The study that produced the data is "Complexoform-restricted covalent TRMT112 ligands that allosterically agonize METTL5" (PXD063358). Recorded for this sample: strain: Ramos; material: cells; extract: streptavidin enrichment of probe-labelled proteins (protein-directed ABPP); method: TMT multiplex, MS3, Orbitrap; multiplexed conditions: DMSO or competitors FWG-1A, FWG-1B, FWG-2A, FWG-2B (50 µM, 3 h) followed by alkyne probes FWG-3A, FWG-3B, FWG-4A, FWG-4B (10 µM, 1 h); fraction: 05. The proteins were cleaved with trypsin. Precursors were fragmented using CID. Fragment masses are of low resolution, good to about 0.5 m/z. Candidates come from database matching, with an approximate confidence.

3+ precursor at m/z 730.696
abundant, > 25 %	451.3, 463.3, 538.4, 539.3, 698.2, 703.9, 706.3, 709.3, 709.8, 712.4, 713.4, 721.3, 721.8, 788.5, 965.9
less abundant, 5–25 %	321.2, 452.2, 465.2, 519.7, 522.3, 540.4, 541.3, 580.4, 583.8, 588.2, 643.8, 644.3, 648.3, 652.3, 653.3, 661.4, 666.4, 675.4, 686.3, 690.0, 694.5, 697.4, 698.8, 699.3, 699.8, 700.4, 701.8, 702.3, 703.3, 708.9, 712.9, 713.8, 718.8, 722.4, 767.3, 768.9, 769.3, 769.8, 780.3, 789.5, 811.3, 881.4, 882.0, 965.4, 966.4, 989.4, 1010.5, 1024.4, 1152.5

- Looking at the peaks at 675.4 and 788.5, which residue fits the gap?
  The match is leucine or isoleucine (L/I): gap 113.1, residue mass 113.1.

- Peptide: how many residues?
  The peptide has 16 residues.

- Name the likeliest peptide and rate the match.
  (+304.21)-LEGAIHLQEQDM(+15.99)ENSR
Estimated confidence: high

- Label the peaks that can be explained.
  y5 at 652.3, y6 at 767.3, y8 at 1024.4, y9 at 1152.5, y11(2+) at 701.8, b4 at 675.4, b5 at 788.5, b6(2+) at 463.3, b8(2+) at 583.8, b9(2+) at 648.3, b10(2+) at 712.4, b11(2+) at 769.8, b5+i at 789.5

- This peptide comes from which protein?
  HAUS augmin-like complex subunit 4 (HAUS4, Q9H6D7), residues 306 to 321.